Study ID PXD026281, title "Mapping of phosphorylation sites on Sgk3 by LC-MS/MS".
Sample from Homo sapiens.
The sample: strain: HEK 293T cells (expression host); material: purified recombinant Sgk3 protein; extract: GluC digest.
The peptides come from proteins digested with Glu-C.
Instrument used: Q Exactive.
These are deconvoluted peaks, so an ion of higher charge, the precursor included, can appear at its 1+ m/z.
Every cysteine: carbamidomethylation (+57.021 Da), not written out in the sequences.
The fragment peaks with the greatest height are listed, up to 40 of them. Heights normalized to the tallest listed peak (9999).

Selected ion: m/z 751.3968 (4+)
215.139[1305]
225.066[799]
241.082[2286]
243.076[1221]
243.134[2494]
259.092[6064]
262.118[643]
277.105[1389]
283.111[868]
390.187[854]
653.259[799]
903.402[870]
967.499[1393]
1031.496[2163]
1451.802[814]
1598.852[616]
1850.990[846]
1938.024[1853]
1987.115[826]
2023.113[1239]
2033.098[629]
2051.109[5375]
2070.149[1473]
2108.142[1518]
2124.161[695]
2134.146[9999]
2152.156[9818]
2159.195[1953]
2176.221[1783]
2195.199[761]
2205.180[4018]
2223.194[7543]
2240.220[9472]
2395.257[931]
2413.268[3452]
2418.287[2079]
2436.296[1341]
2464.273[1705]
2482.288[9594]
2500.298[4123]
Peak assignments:
* 277.105 = y2 +EE
* 390.187 = y3 +L
* 653.259 = b5
* 903.402 = b7 +LH
* 1031.496 = b8 +K
* 1850.990 = b16
* 1938.024 = b17 +S
* 2051.109 = b18 +L
* 2152.156 = b19 +T
* 2223.194 = b20 +A
* 2413.268 = b21 +W[+3.9949]
* 2500.298 = b22 +S
* 259.092 = y2-H2O
* 967.499 = b8-CH4SO
* 1987.115 = b18-CH4SO
* 2033.098 = b18-H2O
* 2134.146 = b19-H2O
* 2159.195 = b20-CH4SO
* 2205.180 = b20-H2O
* 2395.257 = b21-H2O
* 2436.296 = b22-CH4SO
* 2482.288 = b22-H2O
* 283.111 = a2
* 2023.113 = a18
* 2124.161 = a19
* 2195.199 = a20
* 215.139 = internal LT
* 243.134 = internal LE
* 262.118 = internal AW[+3.9949]
ID: M[+15.9949]YDNILHKPLSLRPGVSLTAW[+3.9949]SILEE (0.35)
Precursor neutral mass: 3001.558 Da